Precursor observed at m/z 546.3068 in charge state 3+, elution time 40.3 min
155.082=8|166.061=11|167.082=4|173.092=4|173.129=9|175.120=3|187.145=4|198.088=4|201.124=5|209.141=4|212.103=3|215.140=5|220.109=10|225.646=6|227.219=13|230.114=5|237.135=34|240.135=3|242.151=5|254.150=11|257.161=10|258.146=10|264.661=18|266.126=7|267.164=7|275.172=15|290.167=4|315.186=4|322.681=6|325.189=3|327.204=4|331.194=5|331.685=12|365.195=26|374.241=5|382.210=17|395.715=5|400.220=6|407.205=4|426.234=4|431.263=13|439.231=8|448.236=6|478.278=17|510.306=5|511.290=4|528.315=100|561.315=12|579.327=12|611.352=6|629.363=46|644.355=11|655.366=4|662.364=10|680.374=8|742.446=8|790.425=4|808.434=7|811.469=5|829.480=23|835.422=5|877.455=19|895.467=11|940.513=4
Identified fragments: y2 +QK = 275.172 | y3 +V = 374.241 | y4 +G = 431.263 | y5 +P = 528.315 | y5^2+ = 264.661 | y6 +T = 629.363 | y6^2+ = 315.186 | y7 +L = 742.446 | y8 +S = 829.480 | b2 +VH = 237.135 | b3 +Q = 365.195 | b4 +L = 478.278 | b5 +T = 579.327 | b5^2+ = 290.167 | b6 +T = 680.374 | b7 +Q = 808.434 | b8 +S = 895.467 | b8^2+ = 448.236 | y2-18 = 257.161 | y2-17 = 258.146 | y5-17 = 511.290 | y6-18 = 611.352 | y8-18 = 811.469 | y9-17 = 940.513 | b5-18 = 561.315 | b6-18 = 662.364 | b6-18^2+ = 331.685 | b7-18 = 790.425 | b7-18^2+ = 395.715 | b8-18 = 877.455 | b8-18^2+ = 439.231 | a2 = 209.141 | int(PG) = 155.082 | int(SL-28) = 173.129 | int(LT-28) = 187.145 | int(SL) = 201.124 | int(TQ-18) = 212.103 | int(LT) = 215.140 | int(TQ) = 230.114 | int(QL) = 242.151 | int(PGV) = 254.150 | int(HQ) = 266.126 | int(PGVQ) = 382.210
Best hit: VHQLTTQSLTPGVQK 0.99
PTMs: none
Formula: C71H121N21O23
Calculated mass: 1635.8944 Da
Mass error: +2.5 ppm
Explained intensity: 82%
Bond coverage: 12 of 14
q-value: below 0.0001
Species: Danio rerio
Precursor neutral mass: 1635.899 Da

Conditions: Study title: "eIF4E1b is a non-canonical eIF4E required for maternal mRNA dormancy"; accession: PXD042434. Sample source (organism): Danio rerio. Proteolysis was carried out with trypsin. Acquired with HCD fragmentation.